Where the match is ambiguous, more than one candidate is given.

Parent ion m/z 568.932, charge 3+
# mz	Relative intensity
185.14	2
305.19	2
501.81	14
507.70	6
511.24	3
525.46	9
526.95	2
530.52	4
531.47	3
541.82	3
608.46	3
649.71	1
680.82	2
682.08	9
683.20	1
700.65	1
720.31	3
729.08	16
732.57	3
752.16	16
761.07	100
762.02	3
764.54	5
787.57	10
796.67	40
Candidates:
- IAGTM(+15.99)YM(+15.99)DEIKDASK [very strong, 99%]
Explained intensity: 83%
Species: Bacillus subtilis
Precursor neutral mass: 1703.774 Da
Peak labels: 185.14 -> b2, 305.19 -> y3, 501.81 -> y13-H2O+++, 507.70 -> y13+++, 525.46 -> y14-H2O+++, 526.95 -> y9++, 608.46 -> y10++, 682.08 -> y11++, 732.57 -> y12++, 752.16 -> y13-H2O++ or y13-NH3++, 761.07 -> y13++, 787.57 -> y14-H2O++, 796.67 -> y14++

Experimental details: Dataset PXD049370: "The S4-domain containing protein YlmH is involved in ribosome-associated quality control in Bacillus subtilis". Species: Bacillus subtilis subsp. subtilis str. 168. Recorded for this sample: strain: 168; material: cells; medium: LB; extract: anti-FLAG affinity pull-down, in-gel tryptic digest. For digestion, trypsin was used. Run on Q Exactive Plus. Fragment m/z values are accurate only to about 0.5.